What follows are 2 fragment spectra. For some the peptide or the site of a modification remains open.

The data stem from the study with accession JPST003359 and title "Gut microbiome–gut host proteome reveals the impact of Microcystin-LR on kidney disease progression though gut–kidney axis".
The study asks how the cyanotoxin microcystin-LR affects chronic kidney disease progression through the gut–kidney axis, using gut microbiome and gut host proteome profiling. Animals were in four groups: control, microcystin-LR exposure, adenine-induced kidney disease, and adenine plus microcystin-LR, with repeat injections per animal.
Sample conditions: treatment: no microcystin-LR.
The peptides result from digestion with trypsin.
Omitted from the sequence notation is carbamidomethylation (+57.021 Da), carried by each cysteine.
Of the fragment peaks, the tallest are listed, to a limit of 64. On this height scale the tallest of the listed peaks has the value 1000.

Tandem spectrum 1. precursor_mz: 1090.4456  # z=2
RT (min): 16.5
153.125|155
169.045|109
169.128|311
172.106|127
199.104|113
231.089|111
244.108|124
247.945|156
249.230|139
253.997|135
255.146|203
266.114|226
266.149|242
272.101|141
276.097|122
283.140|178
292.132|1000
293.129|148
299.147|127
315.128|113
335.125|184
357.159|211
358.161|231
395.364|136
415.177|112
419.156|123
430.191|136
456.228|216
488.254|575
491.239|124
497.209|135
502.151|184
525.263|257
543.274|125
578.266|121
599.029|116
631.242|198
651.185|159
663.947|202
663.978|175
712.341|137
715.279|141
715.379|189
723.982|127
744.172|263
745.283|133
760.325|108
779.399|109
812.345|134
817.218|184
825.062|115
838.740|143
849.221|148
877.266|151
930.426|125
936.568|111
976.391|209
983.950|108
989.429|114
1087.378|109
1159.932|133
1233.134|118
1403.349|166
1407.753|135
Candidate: APSSSLGCSEGCGPQGCPVCL 90%
Precursor mass error: -1.7 ppm; Bonds covered: 6 of 20
Labelled peaks: 283.14 is internal-GPQ; 292.13 is y(2); 357.16 is internal-CPV; 430.19 is b(5); 488.25 is y(4); 525.26 is b(6)-H2O; 543.27 is b(6); 760.33 is b(8); 976.39 is b(10)

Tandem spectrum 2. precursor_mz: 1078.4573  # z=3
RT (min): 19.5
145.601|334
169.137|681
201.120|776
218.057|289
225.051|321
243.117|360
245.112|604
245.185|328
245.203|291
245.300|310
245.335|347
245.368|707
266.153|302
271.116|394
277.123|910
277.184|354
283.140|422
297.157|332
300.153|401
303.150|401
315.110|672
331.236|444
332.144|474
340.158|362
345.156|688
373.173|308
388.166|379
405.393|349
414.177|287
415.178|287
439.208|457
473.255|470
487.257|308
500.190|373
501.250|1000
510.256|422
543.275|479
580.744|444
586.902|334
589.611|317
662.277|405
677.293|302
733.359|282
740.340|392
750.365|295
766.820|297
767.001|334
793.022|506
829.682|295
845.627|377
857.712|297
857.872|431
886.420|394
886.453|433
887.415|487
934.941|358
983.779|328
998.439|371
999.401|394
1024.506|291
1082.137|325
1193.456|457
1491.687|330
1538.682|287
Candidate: APSSSLGCSEGCGPQGCPVCLAEETEAYEK with an M+3 precursor 60%
Labelled peaks: 510.26 is y(4); 543.28 is b(6); 740.34 is y(6); 998.44 is y(8); 1193.46 is b(12); 1538.68 is y(13)